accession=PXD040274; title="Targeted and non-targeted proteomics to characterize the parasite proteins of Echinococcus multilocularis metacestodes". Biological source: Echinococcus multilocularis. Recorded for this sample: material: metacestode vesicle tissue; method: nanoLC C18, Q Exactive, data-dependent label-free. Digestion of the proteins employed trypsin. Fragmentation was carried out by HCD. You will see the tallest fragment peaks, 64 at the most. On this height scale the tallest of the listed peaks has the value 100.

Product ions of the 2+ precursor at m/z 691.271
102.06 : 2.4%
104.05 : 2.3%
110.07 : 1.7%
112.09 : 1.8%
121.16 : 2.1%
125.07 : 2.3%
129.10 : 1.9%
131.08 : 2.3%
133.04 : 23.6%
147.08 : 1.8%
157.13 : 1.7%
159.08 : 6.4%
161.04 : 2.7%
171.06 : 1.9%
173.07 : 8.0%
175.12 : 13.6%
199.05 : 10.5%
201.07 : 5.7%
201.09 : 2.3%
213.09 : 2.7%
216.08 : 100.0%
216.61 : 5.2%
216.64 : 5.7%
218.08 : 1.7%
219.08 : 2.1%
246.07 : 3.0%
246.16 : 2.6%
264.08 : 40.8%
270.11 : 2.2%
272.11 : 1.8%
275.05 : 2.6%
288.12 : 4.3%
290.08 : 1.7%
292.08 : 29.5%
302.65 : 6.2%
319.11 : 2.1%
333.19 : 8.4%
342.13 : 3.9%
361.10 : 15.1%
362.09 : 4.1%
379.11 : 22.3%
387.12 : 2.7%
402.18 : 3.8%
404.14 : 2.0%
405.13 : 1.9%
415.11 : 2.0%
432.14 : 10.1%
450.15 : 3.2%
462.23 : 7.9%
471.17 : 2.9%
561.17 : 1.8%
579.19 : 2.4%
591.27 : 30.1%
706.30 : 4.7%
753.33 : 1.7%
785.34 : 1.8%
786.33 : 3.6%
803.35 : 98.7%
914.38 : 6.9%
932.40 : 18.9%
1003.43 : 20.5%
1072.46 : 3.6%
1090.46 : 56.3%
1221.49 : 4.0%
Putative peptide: C[+57.0215]MSAEPDEESAR
Probability correct: 0.99
Modifications: carbamidomethylation on C1
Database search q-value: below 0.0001
Source protein: Stress-induced-phosphoprotein 1 (EmuJ_000264900, A0A087W2F4)
Observed mass: 1380.527 Da
Order not shown by the fragments: C1-M2
Peak annotations: 175.12 y1+ | 246.16 y2+ | 333.19 y3+ | 462.23 y4+ | 591.27 y5+ | 706.30 y6+ | 803.35 y7+ | 402.18 y7++ | 932.40 y8+ | 1003.43 y9+ | 1090.46 y10+ | 292.08 b2+ | 379.11 b3+ | 450.15 b4+ | 579.19 b5+ | 785.34 y7-H2O+ | 786.33 y7-NH3+ | 914.38 y8-H2O+ | 1072.46 y10-H2O+ | 361.10 b3-H2O+ | 432.14 b4-H2O+ | 133.04 a1+ | 264.08 a2+ | 131.08 internal-SA-CO | 159.08 internal-SA | 201.07 internal-MS-H2O | 201.09 internal-AE | 213.09 internal-PD | 219.08 internal-MS | 270.11 internal-SAE-H2O | 288.12 internal-SAE | 342.13 internal-EPD | 471.17 internal-EPDE | 102.06 imm(E) | 104.05 imm(M) | 112.09 imm(R-NH3)